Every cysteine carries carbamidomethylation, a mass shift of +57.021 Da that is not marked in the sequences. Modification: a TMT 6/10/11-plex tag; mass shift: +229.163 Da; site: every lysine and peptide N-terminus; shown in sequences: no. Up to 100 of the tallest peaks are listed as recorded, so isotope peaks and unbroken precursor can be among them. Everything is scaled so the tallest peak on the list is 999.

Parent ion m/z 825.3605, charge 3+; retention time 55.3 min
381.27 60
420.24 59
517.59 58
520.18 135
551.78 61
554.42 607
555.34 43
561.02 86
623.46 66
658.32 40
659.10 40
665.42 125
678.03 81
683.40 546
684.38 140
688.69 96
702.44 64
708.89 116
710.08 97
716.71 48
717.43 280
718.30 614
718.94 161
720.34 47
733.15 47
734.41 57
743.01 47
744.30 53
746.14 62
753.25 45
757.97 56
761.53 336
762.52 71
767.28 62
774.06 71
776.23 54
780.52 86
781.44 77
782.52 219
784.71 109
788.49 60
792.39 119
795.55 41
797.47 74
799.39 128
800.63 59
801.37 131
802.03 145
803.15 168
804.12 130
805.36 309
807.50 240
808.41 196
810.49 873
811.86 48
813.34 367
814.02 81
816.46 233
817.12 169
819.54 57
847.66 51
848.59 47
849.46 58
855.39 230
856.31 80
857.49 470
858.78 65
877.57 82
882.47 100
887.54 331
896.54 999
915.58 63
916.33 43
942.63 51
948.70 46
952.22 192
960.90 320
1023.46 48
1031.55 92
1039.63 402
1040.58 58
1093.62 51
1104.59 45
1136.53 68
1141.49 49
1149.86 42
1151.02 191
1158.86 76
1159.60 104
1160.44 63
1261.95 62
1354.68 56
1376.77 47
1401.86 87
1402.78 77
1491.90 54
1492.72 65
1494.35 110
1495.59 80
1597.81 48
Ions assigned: 517.59 b2, 554.42 y5, 555.34 y5 iso1, 561.02 y10^2, 665.42 y6-18, 678.03 b9^2, 683.40 y6, 684.38 y6 iso1, 718.30 y13^2, 761.53 b4, 762.52 b4 iso1, 799.39 b11^2, 857.49 y15^2, 877.57 y8, 887.54 b13-18^2, 896.54 b13^2, 952.22 b14-18^2, 960.90 b14^2, 1039.63 b6, 1040.58 b6 iso1, 1354.68 b9, 1597.81 b11
Peptide matches:
- MREDYDSVEQDGDEPGPQR + a sodium ion in place of a proton (+21.982 Da) (site open) [possible]

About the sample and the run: Species of origin: Homo sapiens. The digest was prepared with trypsin. Acquired on Orbitrap Fusion Lumos with CID. Fragment tolerance: 0.5 m/z.